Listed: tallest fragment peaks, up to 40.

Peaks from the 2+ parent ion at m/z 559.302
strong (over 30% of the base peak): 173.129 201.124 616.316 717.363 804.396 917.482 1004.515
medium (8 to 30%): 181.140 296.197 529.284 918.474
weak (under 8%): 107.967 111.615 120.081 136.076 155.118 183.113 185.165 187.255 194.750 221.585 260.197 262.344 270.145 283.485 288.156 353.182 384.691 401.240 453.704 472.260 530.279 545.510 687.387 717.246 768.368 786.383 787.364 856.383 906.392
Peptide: ISISTSGGSFR[Label:13C(6)] - 0.99
Molecular formula: C41[13C]6H78N14O17
Explained intensity: 80%
Bond coverage: 8 of 10
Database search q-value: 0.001
Species: Homo sapiens
Fragment ions: 120.08: imm(F), 173.13: a2, 181.14: y1, 183.11: b2-H2O, 201.12: b2, 270.15: int SIS-H2O, 288.16: int SIS, 296.20: b3-H2O, 401.24: b4, 472.26: y4, 529.28: y5, 616.32: y6, 717.36: y7, 786.38: y8-H2O, 787.36: y8-NH3, 804.40: y8, 917.48: y9, 1004.52: y10

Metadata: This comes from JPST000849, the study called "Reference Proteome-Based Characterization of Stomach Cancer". The sample was sourced from Homo sapiens. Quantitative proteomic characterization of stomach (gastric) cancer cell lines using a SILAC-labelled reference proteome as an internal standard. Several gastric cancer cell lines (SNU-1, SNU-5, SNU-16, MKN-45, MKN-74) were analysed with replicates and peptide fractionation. Conditions of this sample: strain: MKN-45; material: cells; health: stomach cancer; fraction: fraction 7. Proteins were cut into peptides with trypsin. Recorded with HCD fragmentation (instrument: Q Exactive).